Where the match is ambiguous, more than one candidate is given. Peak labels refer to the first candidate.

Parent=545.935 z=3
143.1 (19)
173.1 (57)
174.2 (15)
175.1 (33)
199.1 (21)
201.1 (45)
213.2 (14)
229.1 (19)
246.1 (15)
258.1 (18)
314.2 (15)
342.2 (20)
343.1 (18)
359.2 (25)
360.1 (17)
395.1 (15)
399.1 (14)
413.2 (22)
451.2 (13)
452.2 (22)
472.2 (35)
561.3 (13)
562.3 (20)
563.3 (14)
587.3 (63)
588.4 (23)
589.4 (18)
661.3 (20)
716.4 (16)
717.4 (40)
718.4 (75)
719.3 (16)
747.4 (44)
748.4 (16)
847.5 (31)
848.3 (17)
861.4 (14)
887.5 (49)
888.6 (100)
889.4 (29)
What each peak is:
y1 +R 175.1
y2 +A 246.1
y3 +L 359.2
y4 +I 472.2
y5 +D 587.3
y6 +M 718.4
y7 +E 847.5
b6 661.3
b7^2+ +Q 395.1
y2-17 229.1
y3-17 342.2
b2-18 199.1
b4-18 413.2
y5 iso1 588.4
y6 iso1 719.3
y7 iso1 848.3
Peptide matches: {"ESLTETQEMDILAR": "near certain"}
Mods: none | Molecular formula: C67H114N18O27S | Explained intensity: 41% | Organism: Trichodesmium erythraeum | Measured neutral mass: 1634.783 Da | Order taken from the database: E1-T6

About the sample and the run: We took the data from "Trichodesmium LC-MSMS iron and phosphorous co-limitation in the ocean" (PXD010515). The sample comes from Trichodesmium erythraeum IMS101. Sample conditions: strain: IMS101. The sample was digested using trypsin. Instrument = Orbitrap Fusion. Fragments were measured at unit resolution, so match them within 0.5 m/z.